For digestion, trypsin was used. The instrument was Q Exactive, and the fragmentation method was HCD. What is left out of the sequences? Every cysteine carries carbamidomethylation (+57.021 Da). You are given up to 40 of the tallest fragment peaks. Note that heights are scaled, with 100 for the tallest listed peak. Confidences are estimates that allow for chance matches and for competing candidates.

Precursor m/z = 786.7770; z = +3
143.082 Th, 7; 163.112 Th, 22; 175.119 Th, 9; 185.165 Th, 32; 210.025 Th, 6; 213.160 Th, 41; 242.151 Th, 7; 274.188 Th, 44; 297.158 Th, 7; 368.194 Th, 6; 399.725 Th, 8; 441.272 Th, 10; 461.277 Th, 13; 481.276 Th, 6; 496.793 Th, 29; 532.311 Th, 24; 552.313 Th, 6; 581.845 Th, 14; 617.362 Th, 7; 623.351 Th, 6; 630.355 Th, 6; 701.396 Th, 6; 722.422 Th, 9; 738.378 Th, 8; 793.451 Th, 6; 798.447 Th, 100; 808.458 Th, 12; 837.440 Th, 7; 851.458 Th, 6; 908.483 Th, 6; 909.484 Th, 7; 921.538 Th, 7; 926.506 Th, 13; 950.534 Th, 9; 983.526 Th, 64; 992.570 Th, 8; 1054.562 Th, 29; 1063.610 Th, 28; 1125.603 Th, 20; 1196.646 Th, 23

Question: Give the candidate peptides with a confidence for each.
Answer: VLIDPAAQLAAVAAAGQPAQLDVR [very strong, 99%]

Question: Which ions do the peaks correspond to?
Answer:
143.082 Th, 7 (int. AA); 163.112 Th, 22 (n/a); 175.119 Th, 9 (y_1); 185.165 Th, 32 (a_2); 210.025 Th, 6 (n/a); 213.160 Th, 41 (b_2); 242.151 Th, 7 (int. QL); 274.188 Th, 44 (y_2); 297.158 Th, 7 (int. QPA); 368.194 Th, 6 (int. PAAQ); 399.725 Th, 8 (y_7^2); 441.272 Th, 10 (b_4); 461.277 Th, 13 (n/a); 481.276 Th, 6 (int. PAAQL); 496.793 Th, 29 (n/a); 532.311 Th, 24 (n/a); 552.313 Th, 6 (int. PAAQLA); 581.845 Th, 14 (n/a); 617.362 Th, 7 (n/a); 623.351 Th, 6 (n/a); 630.355 Th, 6 (y_5); 701.396 Th, 6 (y_6); 722.422 Th, 9 (n/a); 738.378 Th, 8 (n/a); 793.451 Th, 6 (n/a); 798.447 Th, 100 (y_7); 808.458 Th, 12 (b_8); 837.440 Th, 7 (n/a); 851.458 Th, 6 (n/a); 908.483 Th, 6 (n/a); 909.484 Th, 7 (y_8-NH3); 921.538 Th, 7 (b_9); 926.506 Th, 13 (y_8); 950.534 Th, 9 (y_20-H2O^2); 983.526 Th, 64 (y_9); 992.570 Th, 8 (b_10); 1054.562 Th, 29 (y_10); 1063.610 Th, 28 (b_11); 1125.603 Th, 20 (y_11); 1196.646 Th, 23 (y_12)